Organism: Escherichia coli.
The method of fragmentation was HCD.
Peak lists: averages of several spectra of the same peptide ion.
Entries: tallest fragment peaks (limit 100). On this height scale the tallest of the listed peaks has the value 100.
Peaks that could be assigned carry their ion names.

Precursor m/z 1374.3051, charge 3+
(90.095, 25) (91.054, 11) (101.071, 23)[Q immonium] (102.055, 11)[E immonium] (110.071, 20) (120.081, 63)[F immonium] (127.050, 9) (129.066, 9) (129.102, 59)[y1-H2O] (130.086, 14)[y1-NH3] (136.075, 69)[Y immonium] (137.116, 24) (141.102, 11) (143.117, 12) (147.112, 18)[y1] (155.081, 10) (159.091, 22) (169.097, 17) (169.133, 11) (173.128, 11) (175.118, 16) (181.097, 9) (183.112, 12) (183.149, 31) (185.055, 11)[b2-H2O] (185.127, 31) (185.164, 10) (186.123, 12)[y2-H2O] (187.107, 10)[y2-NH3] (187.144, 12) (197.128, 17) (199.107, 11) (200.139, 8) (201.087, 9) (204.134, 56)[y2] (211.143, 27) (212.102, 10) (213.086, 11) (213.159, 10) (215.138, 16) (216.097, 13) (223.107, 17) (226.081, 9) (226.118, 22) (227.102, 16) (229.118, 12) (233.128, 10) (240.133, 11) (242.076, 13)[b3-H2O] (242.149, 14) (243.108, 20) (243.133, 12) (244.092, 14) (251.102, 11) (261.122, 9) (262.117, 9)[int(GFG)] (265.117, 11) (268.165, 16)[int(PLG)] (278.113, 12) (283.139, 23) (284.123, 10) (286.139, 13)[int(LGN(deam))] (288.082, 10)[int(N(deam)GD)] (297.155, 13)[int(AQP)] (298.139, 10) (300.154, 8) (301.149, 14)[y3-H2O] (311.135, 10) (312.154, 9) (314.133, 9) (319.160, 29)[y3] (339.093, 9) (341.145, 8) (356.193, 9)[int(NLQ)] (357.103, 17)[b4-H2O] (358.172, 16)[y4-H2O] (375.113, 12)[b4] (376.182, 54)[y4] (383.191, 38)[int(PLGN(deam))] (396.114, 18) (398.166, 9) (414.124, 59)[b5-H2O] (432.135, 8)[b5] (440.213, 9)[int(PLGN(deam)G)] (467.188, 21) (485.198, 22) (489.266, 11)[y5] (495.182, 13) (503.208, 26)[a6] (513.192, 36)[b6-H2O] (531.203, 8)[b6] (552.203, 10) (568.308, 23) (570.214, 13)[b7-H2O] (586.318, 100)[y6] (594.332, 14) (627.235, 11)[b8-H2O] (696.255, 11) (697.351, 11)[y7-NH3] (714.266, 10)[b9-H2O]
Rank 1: SN(deam)GDGVGGSISYEYEGFGIVGAYGAADRTNLQEAQPLGN(deam)GK (confidence 60%) / another sequence or form (confidence 40%)